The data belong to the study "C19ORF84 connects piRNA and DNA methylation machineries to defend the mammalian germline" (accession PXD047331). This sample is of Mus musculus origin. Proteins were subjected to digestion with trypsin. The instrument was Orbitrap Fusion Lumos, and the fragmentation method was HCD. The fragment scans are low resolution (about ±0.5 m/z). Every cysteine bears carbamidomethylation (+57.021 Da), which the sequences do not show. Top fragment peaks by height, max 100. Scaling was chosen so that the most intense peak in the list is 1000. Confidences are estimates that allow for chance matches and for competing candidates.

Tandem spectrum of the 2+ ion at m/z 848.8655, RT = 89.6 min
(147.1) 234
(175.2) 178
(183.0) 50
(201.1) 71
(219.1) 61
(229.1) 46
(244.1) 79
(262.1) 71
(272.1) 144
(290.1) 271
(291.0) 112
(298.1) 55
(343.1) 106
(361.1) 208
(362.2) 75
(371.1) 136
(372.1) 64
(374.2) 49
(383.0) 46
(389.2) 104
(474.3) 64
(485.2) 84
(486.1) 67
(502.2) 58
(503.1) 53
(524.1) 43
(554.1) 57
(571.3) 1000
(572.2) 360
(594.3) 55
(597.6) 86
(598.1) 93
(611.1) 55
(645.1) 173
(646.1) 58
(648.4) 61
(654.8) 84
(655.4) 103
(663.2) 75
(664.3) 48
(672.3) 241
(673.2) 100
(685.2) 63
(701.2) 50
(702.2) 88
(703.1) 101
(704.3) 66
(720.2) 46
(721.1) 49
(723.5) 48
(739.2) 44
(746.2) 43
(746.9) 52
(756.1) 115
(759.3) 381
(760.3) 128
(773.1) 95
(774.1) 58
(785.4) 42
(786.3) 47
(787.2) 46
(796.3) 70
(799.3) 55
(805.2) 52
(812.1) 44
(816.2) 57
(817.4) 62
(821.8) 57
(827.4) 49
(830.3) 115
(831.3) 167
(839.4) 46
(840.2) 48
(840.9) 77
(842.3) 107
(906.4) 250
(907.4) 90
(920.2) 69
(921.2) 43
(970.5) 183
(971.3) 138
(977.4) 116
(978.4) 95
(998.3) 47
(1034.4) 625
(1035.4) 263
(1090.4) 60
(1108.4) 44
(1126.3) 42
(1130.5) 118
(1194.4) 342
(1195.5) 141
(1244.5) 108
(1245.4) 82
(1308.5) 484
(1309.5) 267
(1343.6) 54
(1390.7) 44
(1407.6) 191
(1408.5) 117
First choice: ECVNCGAM(ox)STPLWR (0.99)
Modified residues: oxidation on M8 | Elemental formula: C69H109N21O23S3 | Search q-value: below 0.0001 | Protein: Transcription factor GATA-4 (Gata4, Q08369) | Location: 215-228 | Precursor neutral mass: 1695.716 Da
Marked peaks: y1 at 175.2, a2 at 262.1, b2-H2O at 272.1, b2 at 290.1, y2-H2O at 343.1, y2 or a3 at 361.1, b3-H2O at 371.1, b3 at 389.2, y3 at 474.3, b4-H2O at 485.2, b4 at 503.1, y4 at 571.3, y4 13C at 572.2, y10 2+ at 597.6, b5-H2O at 645.1, y11 2+ at 654.8, b5 at 663.2, y5 at 672.3, y5 13C at 673.2, b6-H2O at 702.2, b6-NH3 at 703.1, b6 at 720.2, y6 at 759.3, y6 13C at 760.3, y7 at 906.4, y7 13C at 907.4, b8-H2O at 920.2, y8 at 977.4, y9 at 1034.4, y9 13C at 1035.4, b10-H2O at 1108.4, b10 at 1126.3, y10 at 1194.4, y10 13C at 1195.5, y11 at 1308.5, y11 13C at 1309.5, y12-NH3 at 1390.7, y12 at 1407.6, y12 13C at 1408.5